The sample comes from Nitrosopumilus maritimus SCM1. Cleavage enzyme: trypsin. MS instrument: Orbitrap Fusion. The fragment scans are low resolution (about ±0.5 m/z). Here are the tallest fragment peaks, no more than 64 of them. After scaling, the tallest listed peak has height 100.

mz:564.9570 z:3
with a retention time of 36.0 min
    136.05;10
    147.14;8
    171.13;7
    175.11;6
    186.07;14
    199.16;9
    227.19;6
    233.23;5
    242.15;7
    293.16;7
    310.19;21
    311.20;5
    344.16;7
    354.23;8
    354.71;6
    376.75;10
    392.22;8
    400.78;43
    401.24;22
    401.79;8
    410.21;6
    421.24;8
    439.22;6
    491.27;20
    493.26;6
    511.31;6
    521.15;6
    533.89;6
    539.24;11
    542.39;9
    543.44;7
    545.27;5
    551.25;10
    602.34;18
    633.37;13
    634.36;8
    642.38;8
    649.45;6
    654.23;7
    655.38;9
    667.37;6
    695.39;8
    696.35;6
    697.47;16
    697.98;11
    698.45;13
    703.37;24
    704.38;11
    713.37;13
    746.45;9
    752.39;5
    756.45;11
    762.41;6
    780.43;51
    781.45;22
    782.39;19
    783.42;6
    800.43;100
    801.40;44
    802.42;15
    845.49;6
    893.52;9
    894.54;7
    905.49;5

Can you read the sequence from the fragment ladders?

The precursor, m/z 564.9570 with charge state 3+, has neutral mass 1691.849 Da.

y fragments, read from the C-terminus, starting with one water and one proton (19.018):
y1 147.14: +128.12 = K/Q
y2 310.19: +163.05 = Y
y3 439.22: +129.03 = E
y4 602.34: +163.12 = Y
y5 703.37: +101.03 = T
y6 800.43: +97.06 = P
How far from the last y ion to MH+? 892.43 = a gap of unknown composition

b-ion series, N-terminus onward, starting at 1.007 (a proton):
b2 242.15: +241.14 = a gap that may be K/Q + L/I (this step gives no order)
b ion 633.37: +391.22 = a gap of unknown composition
b ion 780.43: +147.06 = F
b ion 893.52: +113.09 = L/I

What the steps support is (241.14 Da)(391.22 Da)FLPTYEY(K/Q); they leave the rest open. Read L as L or I.

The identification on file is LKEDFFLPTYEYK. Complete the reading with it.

- LK: calculated 241.179, observed 241.14
- EDF: calculated 391.138, observed 391.22
Total: 1691.845 Da calculated, 1691.849 Da from the precursor.

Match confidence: confident, 99%
Peak assignments: 136.05 = imm. Y, 147.14 = y1, 186.07 = b3^2+, 242.15 = b2, 293.16 = y2-17, 310.19 = y2, 354.23 = b3-17, 400.78 = y6^2+, 421.24 = y3-18, 439.22 = y3, 602.34 = y4, 633.37 = b5, 703.37 = y5, 704.38 = y5 iso1, 762.41 = b6-18, 780.43 = b6, 781.45 = b6 iso1, 800.43 = y6, 801.40 = y6 iso1, 893.52 = b7